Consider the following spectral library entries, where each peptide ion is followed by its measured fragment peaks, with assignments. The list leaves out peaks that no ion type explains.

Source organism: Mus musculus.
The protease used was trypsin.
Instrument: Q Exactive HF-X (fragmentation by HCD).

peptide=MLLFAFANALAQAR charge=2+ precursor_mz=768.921
120.081  100.0 [imm F]
175.119  22.5 [y1]
217.137  36.6 [a2]
245.132  36.0 [b2]
332.197  5.6 [LFA internal]
358.215  12.6 [b3]
428.221  5.3 [y4-NH3]
445.256  6.1 [y4]
558.331  5.9 [y5]
743.420  14.7 [y7]
814.458  24.3 [y8]
961.524  26.8 [y9]
1032.562  22.0 [y10]
1179.625  16.8 [y11]
Certainty: 99%

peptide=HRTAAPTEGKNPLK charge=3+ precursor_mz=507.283
129.102  94.5 [y1-H2O]
130.087  53.1 [y1-NH3]
147.113  70.5 [y1]
233.628  10.8 [b4²⁺]
269.149  20.7 [b5²⁺]
317.675  26.8 [b6²⁺]
357.249  20.9 [y3]
359.192  18.8 [b7-H2O²⁺]
368.198  14.3 [b7²⁺]
537.290  100.0 [b5]
656.410  24.9 [y6]
735.381  8.1 [b7]
785.452  22.8 [y7]
864.429  10.1 [b8]
886.492  20.3 [y8]
921.457  7.2 [b9]
983.547  4.8 [y9]
Certainty: 99%

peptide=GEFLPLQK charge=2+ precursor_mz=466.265
70.066  29.8 [imm P]
84.045  8.3 [imm E-H2O]
84.081  16.3 [imm K-NH3]
86.097  57.2 [imm L/I]
120.081  100.0 [imm F]
129.102  14.4 [y1-H2O]
159.077  28.4 [a2]
187.072  24.6 [b2]
211.144  6.0 [LP internal]
258.144  7.4 [y2-NH3]
275.172  9.0 [y2]
334.140  9.2 [b3]
339.203  13.6 [PLQ internal]
388.259  3.2 [y3]
485.308  39.0 [y4]
598.393  5.9 [y5]
745.464  5.8 [y6]
Certainty: 99%

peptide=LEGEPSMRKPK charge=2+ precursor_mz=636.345
129.102  100.0 [y1-H2O]
130.087  10.6 [y1-NH3]
147.113  21.9 [y1]
215.139  30.8 [a2]
243.134  34.0 [b2]
244.165  16.3 [y2]
300.155  18.4 [b3]
401.201  7.9 [a4]
413.243  6.2 [y7-H2O²⁺]
422.247  16.3 [y7²⁺]
429.198  9.4 [b4]
515.279  17.3 [y9²⁺]
579.802  7.9 [y10²⁺]
825.468  4.6 [y7-H2O]
843.487  52.4 [y7]
1028.519  7.2 [b9]
1029.546  27.2 [y9]
Certainty: 99%

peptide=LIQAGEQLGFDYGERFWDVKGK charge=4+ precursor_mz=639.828
199.181  53.3 [a2]
204.135  34.5 [y2]
227.176  21.4 [b2]
332.229  17.9 [y3]
355.234  17.7 [b3]
386.168  14.6 [QAGE internal]
431.298  27.1 [y4]
611.324  20.6 [y10²⁺]
692.854  36.2 [y11²⁺]
740.396  26.8 [b7]
750.366  39.7 [y12²⁺]
823.902  24.1 [y13²⁺]
852.413  100.0 [y14²⁺]
908.952  23.3 [y15²⁺]
Certainty: 99%